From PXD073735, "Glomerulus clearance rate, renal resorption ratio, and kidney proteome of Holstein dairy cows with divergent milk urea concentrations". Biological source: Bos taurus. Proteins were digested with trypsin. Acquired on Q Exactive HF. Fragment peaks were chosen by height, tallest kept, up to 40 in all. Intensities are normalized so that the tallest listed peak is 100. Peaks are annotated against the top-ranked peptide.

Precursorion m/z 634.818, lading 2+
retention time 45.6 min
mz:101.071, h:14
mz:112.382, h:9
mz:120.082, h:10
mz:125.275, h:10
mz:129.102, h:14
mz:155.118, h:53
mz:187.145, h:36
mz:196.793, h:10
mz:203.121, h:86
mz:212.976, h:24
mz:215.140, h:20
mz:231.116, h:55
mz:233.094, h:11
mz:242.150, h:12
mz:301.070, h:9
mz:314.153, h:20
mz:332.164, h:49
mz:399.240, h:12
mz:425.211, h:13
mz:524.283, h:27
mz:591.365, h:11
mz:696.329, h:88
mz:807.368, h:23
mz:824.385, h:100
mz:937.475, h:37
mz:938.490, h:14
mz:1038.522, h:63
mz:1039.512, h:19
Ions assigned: y3 (425.211), y4 (524.283), y6 (696.329), y7 (824.385), y8 (937.475), y9 (1038.522), b2 (231.116), b3 (332.164), y7-NH3 (807.368), b3-H2O (314.153), a2 (203.121), int TL-CO (187.145), int TL (215.140), int MT (233.094), int LQ (242.150), immonium Q (101.071)
ID: VMTLQGDVSYR
Match confidence: almost certain
Modified residues: none
Elemental formula: C54H89N15O18S
Intensity explained: 77%
Protein: Low-density lipoprotein receptor-related protein 2 (LRP2, F1N6H1)
Order taken from the database: V1-M2, G6-D7, S9-R11